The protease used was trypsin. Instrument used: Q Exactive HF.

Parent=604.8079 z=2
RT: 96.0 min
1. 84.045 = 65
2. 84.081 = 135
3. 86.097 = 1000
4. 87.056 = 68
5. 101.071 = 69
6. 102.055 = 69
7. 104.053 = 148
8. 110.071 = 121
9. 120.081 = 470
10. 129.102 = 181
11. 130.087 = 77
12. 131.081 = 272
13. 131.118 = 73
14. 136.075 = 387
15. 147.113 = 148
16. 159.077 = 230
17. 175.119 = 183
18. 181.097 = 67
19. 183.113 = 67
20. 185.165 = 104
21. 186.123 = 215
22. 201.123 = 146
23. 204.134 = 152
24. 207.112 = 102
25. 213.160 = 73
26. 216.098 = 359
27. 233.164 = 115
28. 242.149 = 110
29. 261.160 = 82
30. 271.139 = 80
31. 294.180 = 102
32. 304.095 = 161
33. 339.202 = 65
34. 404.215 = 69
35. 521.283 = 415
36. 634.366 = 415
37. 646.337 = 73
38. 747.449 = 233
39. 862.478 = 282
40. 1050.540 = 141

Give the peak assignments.
86.097 L/I immonium
120.081 F immonium
521.283 y5
634.366 y6
216.098 b3
862.478 y8
131.081 a2
747.449 y7
159.077 b2
175.119 y1
304.095 int(GMD)
104.053 M immonium
1050.540 y10
242.149 int(LGA)

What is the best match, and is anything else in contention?
SAGMDILGAAFR (0.99)

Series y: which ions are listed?
y1, y5, y6, y7, y8 and y10.

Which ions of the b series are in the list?
b2 and b3.